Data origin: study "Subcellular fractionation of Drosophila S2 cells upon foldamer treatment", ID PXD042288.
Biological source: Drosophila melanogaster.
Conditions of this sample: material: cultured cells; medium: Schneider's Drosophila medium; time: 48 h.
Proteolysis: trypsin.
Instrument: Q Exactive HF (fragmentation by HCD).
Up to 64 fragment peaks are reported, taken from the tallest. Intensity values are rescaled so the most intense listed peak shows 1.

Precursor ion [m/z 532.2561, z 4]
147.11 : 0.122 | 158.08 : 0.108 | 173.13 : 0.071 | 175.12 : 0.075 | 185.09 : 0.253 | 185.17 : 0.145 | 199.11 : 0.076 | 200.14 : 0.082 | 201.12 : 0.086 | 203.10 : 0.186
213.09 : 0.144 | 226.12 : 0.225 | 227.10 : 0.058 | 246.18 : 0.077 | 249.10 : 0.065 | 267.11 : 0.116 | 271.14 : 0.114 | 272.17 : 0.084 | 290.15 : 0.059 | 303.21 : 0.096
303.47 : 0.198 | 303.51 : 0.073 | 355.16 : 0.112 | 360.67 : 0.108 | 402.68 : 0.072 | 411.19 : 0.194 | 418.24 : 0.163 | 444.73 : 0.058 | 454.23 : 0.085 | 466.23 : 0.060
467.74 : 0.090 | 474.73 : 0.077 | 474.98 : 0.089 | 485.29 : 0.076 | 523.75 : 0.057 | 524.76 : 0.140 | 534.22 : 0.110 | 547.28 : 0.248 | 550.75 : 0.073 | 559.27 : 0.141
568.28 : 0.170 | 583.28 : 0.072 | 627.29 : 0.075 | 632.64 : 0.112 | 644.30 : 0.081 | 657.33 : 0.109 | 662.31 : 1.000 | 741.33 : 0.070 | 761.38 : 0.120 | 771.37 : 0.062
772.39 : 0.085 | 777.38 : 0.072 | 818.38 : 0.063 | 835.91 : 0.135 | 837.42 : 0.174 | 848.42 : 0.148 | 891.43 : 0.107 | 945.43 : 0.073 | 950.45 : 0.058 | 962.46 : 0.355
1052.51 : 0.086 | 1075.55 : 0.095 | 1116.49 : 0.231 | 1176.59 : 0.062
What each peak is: {"147.11": "y1 +K", "303.21": "y2 +R", "418.24": "y3 +D", "547.28": "y4 +E", "662.31": "y5 +D", "761.38": "y6 +V", "848.42": "y7 +S", "962.46": "y8 +N", "1075.55": "y9 +I", "1176.59": "y10 +T", "657.33": "y11 2+ +H", "771.37": "y13 2+ +VE", "835.91": "y14 2+ +E", "632.64": "y16 3+ +PQ", "474.73": "y16 4+", "644.30": "y5-H2O", "945.43": "y8-NH3", "891.43": "y15-NH3 2+", "213.09": "b2-H2O", "203.10": "a2", "199.11": "internal TP", "226.12": "internal PQ", "249.10": "internal EH-H2O", "267.11": "internal EH", "355.16": "internal PQE", "454.23": "internal PQEV", "583.28": "internal PQEVE", "474.98": "y16 4+ isotope"}
Proposed peptide: ETPQEVEHTINSVDEDRK
Confidence: 99%
Mods: none | Molecular formula: C87H140N26O36 | Bond coverage: 14 of 17 | From protein: Cullin-2 (Cul2, Q9V9R2) | Residues: 668-685 | Organism: Drosophila melanogaster | Residues whose order the peaks leave open: E1-T2, P3-Q4, V6-E7